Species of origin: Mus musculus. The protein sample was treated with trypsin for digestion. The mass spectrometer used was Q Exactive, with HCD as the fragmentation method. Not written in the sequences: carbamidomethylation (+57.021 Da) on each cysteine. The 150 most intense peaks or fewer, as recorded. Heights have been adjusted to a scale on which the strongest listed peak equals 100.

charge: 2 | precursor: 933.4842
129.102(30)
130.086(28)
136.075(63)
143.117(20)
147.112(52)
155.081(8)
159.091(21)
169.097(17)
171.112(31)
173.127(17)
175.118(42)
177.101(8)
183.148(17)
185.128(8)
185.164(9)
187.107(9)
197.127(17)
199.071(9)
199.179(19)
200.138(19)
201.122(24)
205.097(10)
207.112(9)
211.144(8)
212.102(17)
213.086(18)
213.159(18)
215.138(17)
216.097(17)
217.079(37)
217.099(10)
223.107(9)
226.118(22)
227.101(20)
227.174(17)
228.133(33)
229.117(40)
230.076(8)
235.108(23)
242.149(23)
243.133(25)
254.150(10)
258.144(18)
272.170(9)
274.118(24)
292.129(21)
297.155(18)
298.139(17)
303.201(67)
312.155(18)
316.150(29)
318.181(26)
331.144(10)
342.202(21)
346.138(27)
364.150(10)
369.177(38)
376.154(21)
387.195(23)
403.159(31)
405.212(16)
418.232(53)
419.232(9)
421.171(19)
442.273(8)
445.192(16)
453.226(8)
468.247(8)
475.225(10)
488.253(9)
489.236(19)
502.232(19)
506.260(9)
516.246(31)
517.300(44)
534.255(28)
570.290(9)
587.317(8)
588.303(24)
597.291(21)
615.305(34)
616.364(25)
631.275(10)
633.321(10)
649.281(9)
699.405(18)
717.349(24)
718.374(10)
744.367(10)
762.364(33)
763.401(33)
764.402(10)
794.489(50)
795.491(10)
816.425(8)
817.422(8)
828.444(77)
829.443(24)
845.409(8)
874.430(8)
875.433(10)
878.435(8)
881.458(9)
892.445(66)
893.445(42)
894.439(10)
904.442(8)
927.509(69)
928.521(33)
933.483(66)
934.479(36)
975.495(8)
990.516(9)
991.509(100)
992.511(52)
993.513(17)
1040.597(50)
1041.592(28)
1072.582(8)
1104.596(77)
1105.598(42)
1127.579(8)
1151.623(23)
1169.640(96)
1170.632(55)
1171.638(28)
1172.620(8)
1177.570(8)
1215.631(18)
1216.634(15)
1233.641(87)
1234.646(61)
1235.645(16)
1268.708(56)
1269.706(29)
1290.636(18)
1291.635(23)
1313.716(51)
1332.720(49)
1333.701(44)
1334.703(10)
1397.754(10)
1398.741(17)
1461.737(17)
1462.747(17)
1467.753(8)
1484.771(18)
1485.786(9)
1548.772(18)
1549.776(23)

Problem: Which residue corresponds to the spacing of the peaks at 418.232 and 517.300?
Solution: The distance between the peaks is 99.068, which fits the residue mass of valine (V), 99.068.

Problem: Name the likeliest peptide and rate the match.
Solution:
  LGFSEVELVQ[+0.9840]M[+15.9949]VVDGVK	99%

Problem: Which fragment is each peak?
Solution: 129.10 [y1-H2O] | 130.09 [y1-NH3] | 143.12 [a2] | 147.11 [y1] | 171.11 [b2] | 274.12 [internal-GFS-H2O] | 292.13 [internal-GFS] | 298.14 [internal-SEV-H2O] | 303.20 [y3] | 316.15 [internal-SEV] | 318.18 [b3] | 342.20 [internal-VEL] | 346.14 [internal-FSE-H2O] | 364.15 [internal-FSE] | 376.15 [internal-VQ[+0.9840]M[+15.9949]] | 387.20 [b4-H2O] | 405.21 [b4] | 418.23 [y4] | 419.23 [y4 13C] | 421.17 [internal-GFSE] | 445.19 [internal-SEVE] | 475.23 [internal-VQ[+0.9840]M[+15.9949]V] | 489.24 [internal-LVQ[+0.9840]M[+15.9949]] | 506.26 [a5] | 516.25 [b5-H2O] | 517.30 [y5] | 534.26 [b5] | 615.31 [b6-H2O] | 616.36 [y6] | 633.32 [b6] | 699.41 [y7-CH4SO] | 762.36 [b7] | 763.40 [y7] | 764.40 [y7 13C] | 828.44 [y8-CH4SO] | 829.44 [y8-CH4SO 13C] | 874.43 [y8-H2O] | 892.45 [y8] | 893.45 [y8 13C] | 927.51 [y9-CH4SO] | 928.52 [y9-CH4SO 13C] | 933.48 [p++] | 991.51 [y9] | 992.51 [y9 13C] | 993.51 [y9 13C2] | 1040.60 [y10-CH4SO] | 1041.59 [y10-CH4SO 13C] | 1104.60 [y10] | 1105.60 [y10 13C] | 1169.64 [y11-CH4SO] | 1215.63 [y11-H2O] | 1216.63 [y11-H2O 13C] | 1233.64 [y11] | 1234.65 [y11 13C] | 1235.65 [y11 13C2] | 1268.71 [y12-CH4SO] | 1269.71 [y12-CH4SO 13C] | 1332.72 [y12] | 1397.75 [y13-CH4SO] | 1461.74 [y13] | 1462.75 [y13 13C] | 1484.77 [y14-CH4SO] | 1485.79 [y14-CH4SO 13C] | 1548.77 [y14] | 1549.78 [y14 13C]